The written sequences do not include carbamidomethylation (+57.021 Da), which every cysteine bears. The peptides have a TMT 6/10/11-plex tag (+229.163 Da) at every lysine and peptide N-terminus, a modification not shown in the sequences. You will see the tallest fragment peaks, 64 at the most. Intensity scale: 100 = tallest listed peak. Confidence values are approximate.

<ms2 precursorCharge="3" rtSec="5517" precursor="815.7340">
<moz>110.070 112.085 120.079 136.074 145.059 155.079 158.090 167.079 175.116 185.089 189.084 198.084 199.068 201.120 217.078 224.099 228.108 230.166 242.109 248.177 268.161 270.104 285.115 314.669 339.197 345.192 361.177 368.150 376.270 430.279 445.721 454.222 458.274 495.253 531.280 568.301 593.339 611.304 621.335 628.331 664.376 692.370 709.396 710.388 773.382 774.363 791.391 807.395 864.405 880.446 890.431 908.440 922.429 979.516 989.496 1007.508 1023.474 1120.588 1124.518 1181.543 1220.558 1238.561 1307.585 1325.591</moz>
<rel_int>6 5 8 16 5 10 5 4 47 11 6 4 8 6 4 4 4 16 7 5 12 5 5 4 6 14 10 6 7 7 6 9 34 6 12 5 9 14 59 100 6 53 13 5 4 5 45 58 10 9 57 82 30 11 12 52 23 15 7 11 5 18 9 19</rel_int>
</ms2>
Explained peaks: y1 175.12, y3 361.18, y5 531.28, y6 628.33, y6^2+ 314.67, y7 791.39, y8 922.43, y9 1023.47, y10 1124.52, y11 1181.54, y12 1238.56, y13 1325.59, b1 345.19, b2 458.27, b3 621.34, b4 692.37, b5 807.40, b6 908.44, b7 1007.51, b8 1120.59, y1-NH3 158.09, y6-NH3 611.30, y7-H2O 773.38, y7-NH3 774.36, y12-H2O 1220.56, y13-H2O 1307.59, b6-H2O 890.43, b7-H2O 989.50, a2 430.28, a3 593.34, a4 664.38, a6 880.45, a7 979.52, internal SG 145.06, internal PG 155.08, internal N(+0.98)T-CO 189.08, internal N(+0.98)T-H2O 199.07, internal TV 201.12, internal N(+0.98)T 217.08, internal PGI 268.16, internal PGIA 339.20, internal PGIAD 454.22, R-NH3 immonium 112.09, Y immonium 136.07, intact tag 230.17
Call: DLYAN(+0.98)TVLSGGTTMYPGIADR
How sure: 50%
Other contenders: DLYAN(+0.98)TVLSGGTTMYPGLADR (prob. 50%)
These differ only by I and L, which have the same mass.
Measured neutral mass: 2444.180 Da

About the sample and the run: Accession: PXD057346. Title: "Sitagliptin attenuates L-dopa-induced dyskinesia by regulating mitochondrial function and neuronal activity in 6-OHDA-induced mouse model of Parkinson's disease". Derived from Mus musculus. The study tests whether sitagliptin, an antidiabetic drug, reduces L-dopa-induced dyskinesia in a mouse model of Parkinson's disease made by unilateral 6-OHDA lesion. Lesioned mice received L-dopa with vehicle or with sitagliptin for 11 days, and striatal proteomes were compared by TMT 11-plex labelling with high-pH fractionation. Sample details: run type: fraction series; material: striatum; mixed conditions: vehicle + L-dopa and sitagliptin + L-dopa; fraction: fraction 05. Protease: trypsin. How were the spectra acquired? On Orbitrap Exploris 240, using HCD.